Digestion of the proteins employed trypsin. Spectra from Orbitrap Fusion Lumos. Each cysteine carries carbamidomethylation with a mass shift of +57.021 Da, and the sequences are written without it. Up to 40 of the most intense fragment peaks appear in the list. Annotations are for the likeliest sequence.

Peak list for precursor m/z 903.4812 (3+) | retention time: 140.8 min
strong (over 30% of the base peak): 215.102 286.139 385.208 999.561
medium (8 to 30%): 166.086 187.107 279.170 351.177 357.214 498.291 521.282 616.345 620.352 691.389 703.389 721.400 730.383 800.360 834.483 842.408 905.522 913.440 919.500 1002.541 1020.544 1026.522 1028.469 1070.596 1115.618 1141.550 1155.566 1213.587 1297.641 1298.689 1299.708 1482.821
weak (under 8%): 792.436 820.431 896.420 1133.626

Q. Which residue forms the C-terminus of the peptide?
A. F = phenylalanine.

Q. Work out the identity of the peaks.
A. [(166.086, "y1 +F"), (279.170, "y2 +L"), (616.345, "y5 +HVT"), (730.383, "y6 +N"), (999.561, "y9 +GIV"), (1070.596, "y10 +A"), (1482.821, "y14"), (1020.544, "y20^2"), (215.102, "b2 +DV"), (286.139, "b3 +A"), (385.208, "b4 +V"), (498.291, "b5 +I"), (1026.522, "b12"), (1155.566, "b13 +E"), (1297.641, "b15 +AA"), (187.107, "a2"), (357.214, "a4"), (351.177, "int VNH")]

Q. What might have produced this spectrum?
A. DVAVIGGGNSGVEAAIDLAGIVNHVTLF
Reliability: confident
Could also be: none close

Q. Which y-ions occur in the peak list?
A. y1, y2, y5, y6, y9, y10, y14 and y20.

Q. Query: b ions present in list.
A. b2, b3, b4, b5, b12, b13 and b15.

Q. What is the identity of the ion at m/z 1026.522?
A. What appears at m/z 1026.522 is b12, namely the first 12 residues (DVAVIGGGNSGV), charge 1+.

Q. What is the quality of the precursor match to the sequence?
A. The deviation from the calculated m/z of 903.4800 is +1.4 ppm.